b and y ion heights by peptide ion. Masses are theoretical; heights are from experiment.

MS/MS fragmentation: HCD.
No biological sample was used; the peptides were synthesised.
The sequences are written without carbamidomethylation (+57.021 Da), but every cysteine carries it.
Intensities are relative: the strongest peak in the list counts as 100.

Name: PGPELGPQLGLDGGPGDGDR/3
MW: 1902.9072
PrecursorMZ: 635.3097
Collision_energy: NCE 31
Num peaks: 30
174.0873 1 y3++
175.1190 100 y1
252.1343 1 b3
290.1459 4 y2
308.6379 48 y6++
337.1486 17 y7++
347.1674 41 y3
381.1768 32 b4
423.1729 9 y9++
479.7149 1 y10++
494.2609 38 b5
519.2158 23 y5
551.2824 33 b6
616.2686 51 y6
648.3351 15 b7
673.2900 19 y7
677.3233 1 y14++
730.3115 98 y8
762.3761 10 y16++
776.3937 53 b8
845.3384 70 y9
889.4778 21 b9
946.4993 27 b10
958.4225 23 y10
1015.4439 32 y11
1059.5834 5 b11
1128.5280 6 y12
1174.6102 1 b12
1256.5865 1 y13
1353.6393 1 y14

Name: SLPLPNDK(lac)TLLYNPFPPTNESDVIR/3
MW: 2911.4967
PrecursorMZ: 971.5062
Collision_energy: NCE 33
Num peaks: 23
175.1190 13 y1
201.1234 9 b2
288.2030 26 y2
298.1761 11 b3
387.2714 9 y3
411.2602 4 b4
515.7618 9 y9++
564.2882 62 y10++
589.3304 5 y5
718.3730 2 y6
737.3828 3 b7
771.4141 2 b13++
832.4159 7 y7
933.4636 2 y8
990.5275 5 b17++
1030.5164 23 y9
1127.5691 100 y10
1151.6306 7 b10
1263.6235 2 b22++
1264.7147 5 b11
1274.6376 5 y11
1371.6903 15 y12
1485.7333 4 y13

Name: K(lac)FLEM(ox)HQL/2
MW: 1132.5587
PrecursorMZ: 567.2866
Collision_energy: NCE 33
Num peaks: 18
132.1019 3 y1
260.1605 18 y2
348.1918 83 b2
369.1806 1 b5++
393.6944 2 y6++
397.2194 63 y3
437.7100 7 b6++
461.2758 46 b3
467.2286 3 y7++
501.7393 14 b7++
544.2548 50 y4
590.3184 3 b4
673.2974 41 y5
737.3538 8 b5
786.3815 100 y6
874.4128 16 b6
933.4499 44 y7
1002.4713 1 b7

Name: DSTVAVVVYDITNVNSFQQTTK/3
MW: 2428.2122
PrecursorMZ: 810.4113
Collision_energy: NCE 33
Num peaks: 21
147.1128 25 y1
203.0663 6 b2
248.1605 15 y2
304.1139 17 b3
349.2082 20 y3
403.1823 17 b4
474.2195 34 b5
477.2380 12 y8++
477.2667 17 y4
573.2878 19 b6
605.3253 22 y5
672.3563 16 b7
752.3937 22 y6
839.4258 43 y7
953.4687 100 y8
1052.5371 30 y9
1166.5801 38 y10
1267.6277 42 y11
1380.7118 11 y12
1495.7388 11 y13
1658.8020 9 y14

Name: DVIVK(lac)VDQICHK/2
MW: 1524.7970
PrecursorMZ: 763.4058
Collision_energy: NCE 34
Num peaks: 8
147.1128 18 y1
215.1026 100 b2
284.1717 24 y2
328.1867 94 b3
427.2551 22 b4
485.2662 3 b8++
627.3712 11 b5
726.4396 2 b6

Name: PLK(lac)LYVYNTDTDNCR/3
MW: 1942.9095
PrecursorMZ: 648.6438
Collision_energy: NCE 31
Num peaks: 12
175.1190 50 y1
211.1441 24 b2
390.6507 11 y6++
411.2602 61 b3
524.3442 38 b4
532.2947 14 b8++
640.3321 28 b10++
665.2672 9 y5
687.4076 100 b5
748.3694 24 b12++
786.4760 28 b6
949.5393 14 b7

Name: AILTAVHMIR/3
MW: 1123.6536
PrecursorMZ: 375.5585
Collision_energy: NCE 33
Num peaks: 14
175.1190 100 y1
185.1284 16 b2
210.1254 3 y3++
278.6548 64 y4++
288.2030 12 y2
328.1891 13 y5++
363.7076 11 y6++
414.2314 14 y7++
419.2362 43 b8++
419.2435 43 y3
556.3024 85 y4
655.3708 33 y5
726.4080 47 y6
827.4556 36 y7

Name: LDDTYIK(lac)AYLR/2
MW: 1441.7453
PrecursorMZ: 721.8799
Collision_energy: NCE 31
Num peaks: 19
175.1190 15 y1
229.1183 20 b2
288.2030 7 y2
344.1452 10 b3
361.7134 1 y5++
418.2554 2 y6++
445.1929 9 b4
451.2664 9 y3
499.7871 1 y7++
522.3035 18 y4
608.2562 3 b5
722.4196 100 y5
835.5036 35 y6
921.4564 1 b7
992.4935 1 b8
998.5670 19 y7
1099.6146 9 y8
1214.6416 15 y9
1329.6685 7 y10

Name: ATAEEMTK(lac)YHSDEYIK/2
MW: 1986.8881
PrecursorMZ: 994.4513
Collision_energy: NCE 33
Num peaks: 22
147.1128 87 y1
173.0921 72 b2
244.1292 57 b3
260.1969 54 y2
373.1718 50 b4
423.2602 33 y3
502.2144 30 b5
552.3028 35 y4
633.2549 14 b6
667.3297 15 y5
678.3275 11 y10++
754.3618 75 y6
808.3691 11 y12++
891.4207 100 y7
934.4186 12 b8
1054.4840 81 y8
1097.4819 18 b9
1254.6001 49 y9
1355.6478 71 y10
1486.6882 43 y11
1565.6425 13 b13
1615.7308 22 y12

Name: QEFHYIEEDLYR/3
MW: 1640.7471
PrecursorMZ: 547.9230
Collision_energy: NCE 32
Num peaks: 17
175.1190 100 y1
258.1085 29 b2
338.1823 51 y2
405.1768 4 b3
451.2664 69 y3
542.2358 75 b4
566.2933 61 y4
596.2513 5 b9++
619.2960 27 y9++
692.8303 5 y10++
695.3359 95 y5
705.2991 6 b5
818.3832 3 b6
824.3785 63 y6
937.4625 46 y7
947.4258 6 b7
1100.5259 17 y8

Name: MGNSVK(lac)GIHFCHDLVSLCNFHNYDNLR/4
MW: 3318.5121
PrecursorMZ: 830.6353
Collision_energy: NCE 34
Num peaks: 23
175.1190 71 y1
189.0692 25 b2
288.2030 25 y2
303.1122 32 b3
360.1737 9 y8+++
390.1442 18 b4
402.2459 59 y3
466.2227 39 y7++
489.2126 10 b5
517.2729 15 y4
539.7569 8 y8++
680.3362 36 y5
733.3357 8 y11++
775.3494 9 y18+++
794.3792 94 y6
931.4380 100 y7
1044.4907 15 y25+++
1064.4923 28 b18++
1078.5065 23 y8
1121.5138 17 b19++
1143.5615 22 b10
1192.5494 35 y9
1303.5922 18 b11

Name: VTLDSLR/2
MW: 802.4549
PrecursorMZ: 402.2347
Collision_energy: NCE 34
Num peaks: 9
175.1190 26 y1
201.1234 9 b2
288.2030 1 y2
314.2074 4 b3
375.2350 58 y3
429.2344 9 b4
490.2620 100 y4
516.2664 1 b5
603.3461 1 y5

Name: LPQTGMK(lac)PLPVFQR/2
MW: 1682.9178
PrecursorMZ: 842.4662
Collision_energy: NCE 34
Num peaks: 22
175.1190 22 y1
211.1441 10 b2
303.1775 3 y2
339.2027 6 b3
440.2504 5 b4
450.2459 7 y3
497.2718 3 b5
528.8137 2 y8++
549.3143 2 y4
594.3339 2 y9++
628.3123 2 b6
646.3671 28 y5
737.3978 3 y12++
759.4512 3 y6
785.9241 10 y13++
828.4284 5 b7
856.5040 100 y7
1056.6200 24 y8
1187.6605 10 y9
1244.6820 36 y10
1345.7296 37 y11
1473.7882 15 y12